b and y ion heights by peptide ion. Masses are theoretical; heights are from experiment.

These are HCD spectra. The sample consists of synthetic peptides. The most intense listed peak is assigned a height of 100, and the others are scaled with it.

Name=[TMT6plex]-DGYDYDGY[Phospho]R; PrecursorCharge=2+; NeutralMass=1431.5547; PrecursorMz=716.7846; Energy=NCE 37
175.119|31 y(1)+, 345.197|30 b(1)+, 402.219|8 b(2)+,
418.149|3 y(2)+, 475.170|100 y(3)+, 565.282|10 b(3)+,
590.197|4 y(4)+, 680.309|57 b(4)+, 753.260|34 y(5)+,
843.372|8 b(5)+, 868.287|4 y(6)+, 958.399|37 b(6)+,
1015.421|11 b(7)+, 1031.351|2 y(7)+, 1088.372|21 y(8)+

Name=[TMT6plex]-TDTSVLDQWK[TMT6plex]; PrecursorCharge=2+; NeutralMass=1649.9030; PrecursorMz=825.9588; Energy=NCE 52
331.218|32 b(1)+, 376.276|29 y(1)+, 446.245|100 b(2)+,
547.292|30 b(3)+, 562.355|5 y(2)+, 634.325|35 b(4)+,
690.414|1 y(3)+, 733.393|6 b(5)+, 846.477|2 b(6)+,
961.504|4 b(7)+

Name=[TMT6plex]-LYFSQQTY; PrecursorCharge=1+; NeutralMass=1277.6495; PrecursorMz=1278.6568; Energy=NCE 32
182.081|3 y(1)+, 343.254|71 b(1)+, 411.187|2 y(3)+,
506.318|100 b(2)+, 653.386|80 b(3)+, 740.418|62 b(4)+,
868.477|63 b(5)+, 936.410|2 y(7)+, 996.535|62 b(6)+,
1097.583|25 b(7)+